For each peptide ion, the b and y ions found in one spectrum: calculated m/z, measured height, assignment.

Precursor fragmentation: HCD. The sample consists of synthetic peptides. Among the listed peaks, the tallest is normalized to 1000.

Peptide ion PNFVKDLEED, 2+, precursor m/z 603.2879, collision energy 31
134.045 : 330 (y1)
212.103 : 1000 (b2)
263.087 : 220 (y2)
359.171 : 430 (b3)
392.130 : 70 (y3)
407.727 : 40 (b7^2)
458.240 : 430 (b4)
472.248 : 100 (b8^2)
536.769 : 330 (b9^2)
586.335 : 50 (b5)
701.362 : 100 (b6)
748.336 : 420 (y6)
814.446 : 110 (b7)
847.404 : 360 (y7)
943.488 : 260 (b8)
994.473 : 430 (y8)
1072.531 : 70 (b9)
1108.516 : 270 (y9)

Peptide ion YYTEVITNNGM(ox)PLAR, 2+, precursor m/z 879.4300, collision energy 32
175.119 : 268 (y1)
246.156 : 225 (y2)
327.134 : 662 (b2)
359.240 : 28 (y3)
428.182 : 352 (b3)
456.293 : 789 (y4)
557.224 : 296 (b4)
603.328 : 42 (y5)
656.293 : 169 (b5)
660.350 : 268 (y6)
774.393 : 239 (y7)
888.436 : 380 (y8)
989.483 : 1000 (y9)
1102.567 : 803 (y10)
1201.636 : 225 (y11)
1330.678 : 70 (y12)
1431.726 : 127 (y13)

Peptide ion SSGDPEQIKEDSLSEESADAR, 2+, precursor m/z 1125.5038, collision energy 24
246.156 : 267 (y2)
814.358 : 67 (b8)
952.448 : 1000 (y17^2)
1064.485 : 67 (y10)
1308.555 : 67 (y12)
1436.650 : 133 (y13)

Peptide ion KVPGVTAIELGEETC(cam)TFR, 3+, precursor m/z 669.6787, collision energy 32
175.119 : 250 (y1)
228.171 : 130 (b2)
322.187 : 130 (y2)
325.223 : 50 (b3)
327.203 : 60 (b7^2)
423.235 : 170 (y3)
583.266 : 310 (y4)
653.398 : 300 (b7)
684.313 : 580 (y5)
712.885 : 100 (b14^2)
766.482 : 190 (b8)
813.356 : 430 (y6)
895.525 : 540 (b9)
942.399 : 300 (y7)
999.420 : 1000 (y8)
1008.609 : 70 (b10)
1065.630 : 80 (b11)
1112.504 : 300 (y9)
1194.673 : 70 (b12)
1241.547 : 110 (y10)

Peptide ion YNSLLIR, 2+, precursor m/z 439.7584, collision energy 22
175.119 : 100 (y1)
278.114 : 410 (b2)
288.203 : 120 (y2)
365.146 : 80 (b3)
401.287 : 410 (y3)
478.230 : 20 (b4)
514.371 : 190 (y4)
591.314 : 10 (b5)
601.403 : 1000 (y5)
715.446 : 370 (y6)

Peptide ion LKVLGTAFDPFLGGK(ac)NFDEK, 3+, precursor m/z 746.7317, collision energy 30
147.113 : 40 (y1)
242.186 : 50 (b2)
276.155 : 80 (y2)
341.255 : 40 (b3)
391.182 : 70 (y3)
411.703 : 20 (y6^2)
440.214 : 30 (y7^2)
454.339 : 40 (b4)
468.725 : 60 (y8^2)
473.274 : 30 (b9^2)
511.360 : 20 (b5)
521.800 : 30 (b10^2)
525.267 : 120 (y9^2)
538.251 : 70 (y4)
595.334 : 20 (b11^2)
612.408 : 30 (b6)
647.327 : 150 (y11^2)
652.294 : 150 (y5)
683.445 : 40 (b7)
822.399 : 50 (y6)
830.513 : 40 (b8)
879.421 : 190 (y7)
936.442 : 1000 (y8)
945.540 : 270 (b9)
1042.593 : 40 (b10)
1049.526 : 300 (y9)
1189.662 : 190 (b11)
1196.595 : 50 (y10)
1293.647 : 40 (y11)
1302.746 : 30 (b12)

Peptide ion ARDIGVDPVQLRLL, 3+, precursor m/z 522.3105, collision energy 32
245.186 : 40 (y2)
343.172 : 50 (b3)
364.190 : 90 (b7^2)
401.287 : 80 (y3)
412.717 : 80 (b8^2)
419.779 : 250 (y7^2)
477.293 : 50 (y8^2)
513.278 : 280 (b5)
514.371 : 250 (y4)
612.346 : 230 (b6)
642.430 : 1000 (y5)
660.873 : 60 (b12^2)
727.373 : 930 (b7)
741.498 : 180 (y6)
824.426 : 80 (b8)
838.551 : 200 (y7)
923.495 : 70 (b9)

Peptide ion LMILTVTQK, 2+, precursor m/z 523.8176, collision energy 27
147.113 : 30 (y1)
245.132 : 850 (b2)
275.171 : 40 (y2)
358.216 : 230 (b3)
376.219 : 130 (y3)
401.755 : 70 (y7^2)
467.276 : 20 (y8^2)
471.300 : 20 (b4)
475.287 : 90 (y4)
576.335 : 470 (y5)
671.416 : 30 (b6)
689.419 : 650 (y6)
802.503 : 1000 (y7)
933.544 : 140 (y8)

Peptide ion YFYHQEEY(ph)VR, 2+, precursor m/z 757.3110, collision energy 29
175.119 : 170 (y1)
311.139 : 320 (b2)
517.217 : 80 (y3)
520.714 : 1000 (y7^2)
602.245 : 950 (y8^2)
611.261 : 90 (b4)
646.260 : 70 (y4)
675.779 : 380 (y9^2)
739.320 : 290 (b5)
775.302 : 270 (y5)
903.361 : 70 (y6)
1040.420 : 500 (y7)
1203.483 : 330 (y8)

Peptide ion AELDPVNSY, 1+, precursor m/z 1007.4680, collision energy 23
201.087 : 30 (b2)
383.156 : 50 (y3)
429.198 : 110 (b4)
526.251 : 70 (b5)
579.277 : 1000 (y5)
625.319 : 350 (b6)
694.304 : 140 (y6)
739.362 : 190 (b7)
807.388 : 50 (y7)
826.394 : 220 (b8)